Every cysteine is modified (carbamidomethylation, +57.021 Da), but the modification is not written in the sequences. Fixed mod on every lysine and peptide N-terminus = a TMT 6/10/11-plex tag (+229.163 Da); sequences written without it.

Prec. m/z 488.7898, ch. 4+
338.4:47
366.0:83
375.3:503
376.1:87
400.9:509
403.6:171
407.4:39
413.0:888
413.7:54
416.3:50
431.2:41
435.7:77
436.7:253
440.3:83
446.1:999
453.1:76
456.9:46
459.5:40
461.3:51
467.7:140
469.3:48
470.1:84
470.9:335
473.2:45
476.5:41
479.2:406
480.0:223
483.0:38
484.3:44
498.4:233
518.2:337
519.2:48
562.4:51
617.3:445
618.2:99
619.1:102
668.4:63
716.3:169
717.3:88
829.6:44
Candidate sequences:
  EAAKHQLVVGSQAR, probability 0.99
Modified residues: only the fixed ones
Formula: C79[13C]8H148N24[15N]2O24
Precursor mass error: -3.5 ppm
Protein: Urocanate hydratase (Uroc1, D3ZIC2)
Taxon: Rattus norvegicus
Precursor neutral mass: 1951.130 Da
Residues whose order the peaks leave open: E1-Q6, S11-R14
Peak annotations:
338.4:47 (none)
366.0:83 (none)
375.3:503 (none)
376.1:87 (none)
400.9:509 (none)
403.6:171 (none)
407.4:39 (none)
413.0:888 (b7^3)
413.7:54 (none)
416.3:50 (none)
431.2:41 (none)
435.7:77 (none)
436.7:253 (none)
440.3:83 (none)
446.1:999 (b8^3)
453.1:76 (none)
456.9:46 (none)
459.5:40 (none)
461.3:51 (y4)
467.7:140 (none)
469.3:48 (none)
470.1:84 (none)
470.9:335 (none)
473.2:45 (a3)
476.5:41 (none)
479.2:406 (y9^2 or b9^3)
480.0:223 (none)
483.0:38 (none)
484.3:44 (none)
498.4:233 (b5^2 or b10^3)
518.2:337 (y5)
519.2:48 (y5 iso1)
562.4:51 (b6^2)
617.3:445 (y6)
618.2:99 (y6 iso1)
619.1:102 (b7^2)
668.4:63 (b8^2)
716.3:169 (y7)
717.3:88 (y7 iso1)
829.6:44 (y8)

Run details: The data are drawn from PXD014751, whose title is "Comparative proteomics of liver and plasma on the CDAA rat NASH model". Biological source: Rattus norvegicus. Sample conditions: strain: Han Wistar (RjHan:WI); time: 12 weeks on diet; diet: CDAA and CSAA animals mixed in one TMT plex. Digested with trypsin. Instrument = Orbitrap Fusion Lumos; fragmentation = CID. MS2 resolution: low (0.5 m/z tolerance).